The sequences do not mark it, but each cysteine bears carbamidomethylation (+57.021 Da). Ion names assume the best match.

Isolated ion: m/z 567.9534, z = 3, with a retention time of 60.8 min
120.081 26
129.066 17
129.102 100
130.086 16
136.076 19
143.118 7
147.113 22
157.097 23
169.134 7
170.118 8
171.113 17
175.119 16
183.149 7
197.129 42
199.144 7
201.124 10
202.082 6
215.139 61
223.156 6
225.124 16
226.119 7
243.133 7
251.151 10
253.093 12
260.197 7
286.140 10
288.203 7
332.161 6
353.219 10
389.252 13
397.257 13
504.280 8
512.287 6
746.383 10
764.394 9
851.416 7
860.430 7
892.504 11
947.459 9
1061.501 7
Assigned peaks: 147.113 [y1], 260.197 [y2], 397.257 [y3], 512.287 [y4], 746.383 [y6], 860.430 [y7], 947.459 [y8], 1061.501 [y9], 243.133 [b2], 129.102 [y1-H2O], 130.086 [y1-NH3], 225.124 [b2-H2O], 215.139 [a2], 286.140 [int. GVE], 120.081 [immonium F]
Suggested sequence: EIGVELNSNSFDHIK
P(correct): 0.99
Elemental formula: C74H116N20O26
Calculated mass: 1700.8370 Da
Precursor error: +0.8 ppm
Intensity explained: 52%
Protein: CDP-glycerol:poly(Glycerophosphate) glycerophosphotransferase (TDE_1435, Q73MS2)
Location: 328-342
Organism: Treponema denticola
Precursor neutral mass: 1700.838 Da
Order not shown by the fragments: E1-I2, G3-L6, S10-F11

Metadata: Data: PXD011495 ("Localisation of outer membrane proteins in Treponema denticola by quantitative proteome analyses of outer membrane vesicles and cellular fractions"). The sample originates from Treponema denticola ATCC 35405. Experimental condition: strain: ATCC 35405. Proteolytic enzyme: trypsin. The peptide ions were fragmented by HCD; the mass spectrometer was Q Exactive.